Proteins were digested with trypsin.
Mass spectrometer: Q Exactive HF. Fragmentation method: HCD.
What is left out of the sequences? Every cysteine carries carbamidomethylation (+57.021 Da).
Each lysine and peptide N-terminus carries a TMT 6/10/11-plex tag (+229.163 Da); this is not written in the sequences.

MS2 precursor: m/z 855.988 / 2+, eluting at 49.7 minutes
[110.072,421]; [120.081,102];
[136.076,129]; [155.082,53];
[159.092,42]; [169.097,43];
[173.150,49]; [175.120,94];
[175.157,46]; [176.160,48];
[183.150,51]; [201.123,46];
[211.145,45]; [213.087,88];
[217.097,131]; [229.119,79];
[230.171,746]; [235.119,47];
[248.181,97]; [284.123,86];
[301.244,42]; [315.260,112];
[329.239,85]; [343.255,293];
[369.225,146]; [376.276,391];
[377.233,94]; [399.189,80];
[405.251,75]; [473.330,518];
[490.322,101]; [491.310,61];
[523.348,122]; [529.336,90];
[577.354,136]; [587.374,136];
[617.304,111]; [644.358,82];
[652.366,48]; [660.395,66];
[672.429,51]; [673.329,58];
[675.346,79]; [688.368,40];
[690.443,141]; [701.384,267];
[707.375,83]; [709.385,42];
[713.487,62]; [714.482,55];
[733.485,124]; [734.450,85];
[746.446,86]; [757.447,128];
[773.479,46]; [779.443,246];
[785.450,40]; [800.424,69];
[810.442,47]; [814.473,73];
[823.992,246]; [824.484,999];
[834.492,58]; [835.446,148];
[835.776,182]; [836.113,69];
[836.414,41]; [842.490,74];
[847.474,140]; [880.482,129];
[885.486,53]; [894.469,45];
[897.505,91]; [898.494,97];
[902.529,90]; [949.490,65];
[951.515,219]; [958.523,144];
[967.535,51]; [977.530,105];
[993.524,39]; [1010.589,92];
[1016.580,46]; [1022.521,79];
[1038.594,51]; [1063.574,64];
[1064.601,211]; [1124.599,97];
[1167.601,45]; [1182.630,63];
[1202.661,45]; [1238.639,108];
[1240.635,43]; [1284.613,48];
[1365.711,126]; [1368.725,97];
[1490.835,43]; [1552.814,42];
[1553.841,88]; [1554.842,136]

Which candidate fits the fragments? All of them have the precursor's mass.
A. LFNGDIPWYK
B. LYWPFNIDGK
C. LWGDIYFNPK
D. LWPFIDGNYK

C, i.e. LWGDIYFNPK.

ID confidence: 99%
Explained peaks: 230.17 = intact tag; 473.33 = y2; 376.28 = y1; 343.26 = b1; 701.38 = b4; 847.47 = p-NH3^2; 587.37 = y3; 136.08 = immonium Y; 880.48 = y5-NH3; 315.26 = a1; 1238.64 = b8; 977.53 = b6; 120.08 = immonium F; 1124.60 = b7; 1368.73 = y9; 1010.59 = y6; 897.51 = y5; 529.34 = b2; 734.45 = y4; 814.47 = b5; 1182.63 = y8; 159.09 = immonium W